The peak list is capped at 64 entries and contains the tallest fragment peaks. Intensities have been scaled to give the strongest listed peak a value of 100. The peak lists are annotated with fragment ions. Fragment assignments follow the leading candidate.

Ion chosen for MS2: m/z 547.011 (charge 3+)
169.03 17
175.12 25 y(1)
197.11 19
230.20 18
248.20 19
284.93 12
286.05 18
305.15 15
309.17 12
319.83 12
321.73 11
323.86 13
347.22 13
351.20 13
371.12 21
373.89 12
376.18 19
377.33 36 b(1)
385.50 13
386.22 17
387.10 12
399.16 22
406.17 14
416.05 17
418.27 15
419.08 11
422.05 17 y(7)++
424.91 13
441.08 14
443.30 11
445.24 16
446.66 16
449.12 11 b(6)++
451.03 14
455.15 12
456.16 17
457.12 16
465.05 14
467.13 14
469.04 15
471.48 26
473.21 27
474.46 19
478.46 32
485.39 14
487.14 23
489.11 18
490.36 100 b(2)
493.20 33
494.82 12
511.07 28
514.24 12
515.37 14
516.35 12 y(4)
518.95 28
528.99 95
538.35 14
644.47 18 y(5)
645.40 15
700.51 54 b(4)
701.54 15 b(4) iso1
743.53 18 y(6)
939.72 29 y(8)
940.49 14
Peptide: [TMT6plex]-FLPLPVVQLLDR, very high
Modifications: a TMT 6/10/11-plex tag on the N-terminus
Calculated mass: 1638.0072 Da
Explained intensity: 26%
Cleavages seen: 8 of 11
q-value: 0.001
Protein match: All-trans-retinol 13,14-reductase (RETSAT, Q6NUM9)
Residues: 213-224
Species: Homo sapiens
Order not shown by the fragments: P3-L4, L9-D11

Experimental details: The biological source of the sample is Homo sapiens. Proteins were proteolysed with trypsin. Fragmentation by HCD; spectra measured on Orbitrap Fusion. Fragment masses are of low resolution, good to about 0.5 m/z.